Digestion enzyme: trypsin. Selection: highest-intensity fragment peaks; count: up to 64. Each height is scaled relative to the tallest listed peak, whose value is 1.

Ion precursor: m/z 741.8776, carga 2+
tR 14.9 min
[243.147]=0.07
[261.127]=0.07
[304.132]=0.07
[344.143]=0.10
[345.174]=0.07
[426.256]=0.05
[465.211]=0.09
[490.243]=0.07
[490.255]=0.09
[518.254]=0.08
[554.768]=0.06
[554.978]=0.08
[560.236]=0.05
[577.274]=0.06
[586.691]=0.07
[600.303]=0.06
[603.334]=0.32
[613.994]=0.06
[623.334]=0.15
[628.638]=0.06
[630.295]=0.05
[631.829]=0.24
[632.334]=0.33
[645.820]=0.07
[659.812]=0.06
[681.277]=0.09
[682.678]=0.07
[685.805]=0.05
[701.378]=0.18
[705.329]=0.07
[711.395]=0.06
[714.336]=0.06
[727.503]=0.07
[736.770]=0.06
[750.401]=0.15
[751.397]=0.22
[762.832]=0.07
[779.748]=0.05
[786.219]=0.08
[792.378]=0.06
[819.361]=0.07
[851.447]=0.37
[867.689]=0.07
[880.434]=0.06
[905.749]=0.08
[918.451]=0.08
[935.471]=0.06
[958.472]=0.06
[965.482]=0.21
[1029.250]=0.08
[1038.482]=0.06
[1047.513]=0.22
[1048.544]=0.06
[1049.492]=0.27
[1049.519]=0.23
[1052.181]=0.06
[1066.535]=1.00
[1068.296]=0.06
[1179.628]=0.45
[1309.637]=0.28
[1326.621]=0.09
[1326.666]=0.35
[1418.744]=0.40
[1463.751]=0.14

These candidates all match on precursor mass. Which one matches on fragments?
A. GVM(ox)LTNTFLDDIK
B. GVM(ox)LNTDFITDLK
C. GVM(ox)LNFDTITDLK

A; GVM(ox)LTNTFLDDIK. Matched b and y ion counts: 10 for A, 5 for B and 4 for C.

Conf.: confident, 99%
What each peak is: 1066.535 = y9 | 1179.628 = y10 | 851.447 = y7 | 1326.666 = y11 | 603.334 = y5 | 1309.637 = y11-NH3 | 1049.519 = y9-NH3 | 965.482 = y8 | 750.401 = y6 | 344.143 = internal LDD | 490.255 = y4 | 304.132 = b3 | 261.127 = internal M(ox)L | 1048.544 = y9-H2O | 880.434 = b8